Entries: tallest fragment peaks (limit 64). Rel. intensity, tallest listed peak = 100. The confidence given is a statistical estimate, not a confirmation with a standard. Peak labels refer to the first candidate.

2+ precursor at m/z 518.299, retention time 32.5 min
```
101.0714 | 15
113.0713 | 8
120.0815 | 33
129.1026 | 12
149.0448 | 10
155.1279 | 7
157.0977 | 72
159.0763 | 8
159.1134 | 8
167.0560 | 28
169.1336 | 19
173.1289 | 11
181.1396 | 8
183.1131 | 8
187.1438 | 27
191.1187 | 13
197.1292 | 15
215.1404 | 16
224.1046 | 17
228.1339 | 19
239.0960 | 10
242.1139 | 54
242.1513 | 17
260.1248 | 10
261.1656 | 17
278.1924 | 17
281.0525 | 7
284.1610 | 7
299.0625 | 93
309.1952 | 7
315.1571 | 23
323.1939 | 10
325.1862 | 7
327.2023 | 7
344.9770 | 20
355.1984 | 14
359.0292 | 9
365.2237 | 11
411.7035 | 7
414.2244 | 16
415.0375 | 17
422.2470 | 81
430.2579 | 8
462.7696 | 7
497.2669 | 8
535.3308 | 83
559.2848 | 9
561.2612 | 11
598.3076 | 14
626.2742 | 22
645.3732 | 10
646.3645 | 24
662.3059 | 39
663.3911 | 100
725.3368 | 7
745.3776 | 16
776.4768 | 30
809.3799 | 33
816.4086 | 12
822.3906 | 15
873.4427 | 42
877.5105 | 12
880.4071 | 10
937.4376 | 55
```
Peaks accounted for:
- 181.1396: y1 +R[+6.0201]
- 278.1924: y2 +P
- 365.2237: y3 +S
- 422.2470: y4 +G
- 535.3308: y5 +L
- 663.3911: y6 +Q
- 776.4768: y7 +L
- 159.0763: b2 +AS
- 260.1248: b3 +T
- 261.1656: y2-NH3
- 645.3732: y6-H2O
- 646.3645: y6-NH3
- 323.1939: y6-H2O^2+
- 430.2579: y8-H2O^2+
- 242.1139: b3-H2O
- 355.1984: b4-H2O
- 101.0714: Q immonium
Best match: ASTLQLGSPR[+6.0201] (firm)
Molecular formula: C37[13C]6H76N14O15 | Monoisotopic mass: 1034.5816 Da | From protein: FAST kinase domain-containing protein 5, mitochondrial (FASTKD5, Q7L8L6) | Residues: 88-97 | Protein's organism: Homo sapiens | Residues whose order the peaks leave open: A1-S2

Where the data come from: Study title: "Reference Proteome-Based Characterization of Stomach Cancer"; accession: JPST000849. Origin (species): Homo sapiens. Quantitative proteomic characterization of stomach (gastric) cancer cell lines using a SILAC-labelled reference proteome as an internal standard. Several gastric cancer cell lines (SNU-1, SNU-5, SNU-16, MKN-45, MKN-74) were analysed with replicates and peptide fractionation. Gastric cancer cell lysates mixed with a heavy SILAC-labelled reference proteome, digested, peptides fractionated, and fractions analysed by LC-MS/MS on a Q Exactive. The proteins were cleaved with trypsin. Fragmentation: HCD; instrument: Q Exactive.